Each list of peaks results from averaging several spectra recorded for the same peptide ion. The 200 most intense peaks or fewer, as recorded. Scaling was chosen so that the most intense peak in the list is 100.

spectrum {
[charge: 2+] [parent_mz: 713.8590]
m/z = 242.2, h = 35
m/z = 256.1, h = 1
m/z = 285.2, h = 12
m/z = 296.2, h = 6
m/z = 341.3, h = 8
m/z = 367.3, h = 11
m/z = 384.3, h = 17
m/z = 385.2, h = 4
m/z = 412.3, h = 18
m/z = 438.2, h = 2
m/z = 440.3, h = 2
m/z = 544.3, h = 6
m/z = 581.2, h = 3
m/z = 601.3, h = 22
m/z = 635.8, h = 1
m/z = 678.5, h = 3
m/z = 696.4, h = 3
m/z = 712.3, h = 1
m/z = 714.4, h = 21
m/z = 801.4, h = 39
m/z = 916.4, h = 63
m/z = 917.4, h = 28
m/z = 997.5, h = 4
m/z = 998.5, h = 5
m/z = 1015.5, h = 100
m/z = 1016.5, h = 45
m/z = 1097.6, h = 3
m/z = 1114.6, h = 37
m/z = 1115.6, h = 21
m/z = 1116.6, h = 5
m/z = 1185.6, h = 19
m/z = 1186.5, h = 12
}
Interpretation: AGLAVVDAEGHMTR (confidence 99%)
Chemical formula: C59H99N19O20S; Monoisotopic mass: 1425.7034 Da; Protein match: Glutamine--fructose-6-phosphate aminotransferase [isomerizing] (glmS, P17169)
Fragment ions:
* 242.2 = b(3)
* 285.2 = a(4)
* 296.2 = b(4)-NH3
* 384.3 = a(5)
* 412.3 = b(5)
* 544.3 = y(4)
* 601.3 = y(5)
* 678.5 = y(13)^2+
* 801.4 = y(7)
* 916.4 = y(8)
* 917.4 = y(8) M+1
* 997.5 = y(9)-H2O
* 998.5 = y(9)-NH3
* 1015.5 = y(9)
* 1016.5 = y(9) M+1
* 1097.6 = y(10)-NH3
* 1114.6 = y(10)
* 1115.6 = y(10) M+1
* 1185.6 = y(11)
* 1186.5 = y(11) M+1

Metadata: Organism: Escherichia coli. For these spectra the fragmentation method was HCD. Fragment tolerance: 0.5 m/z.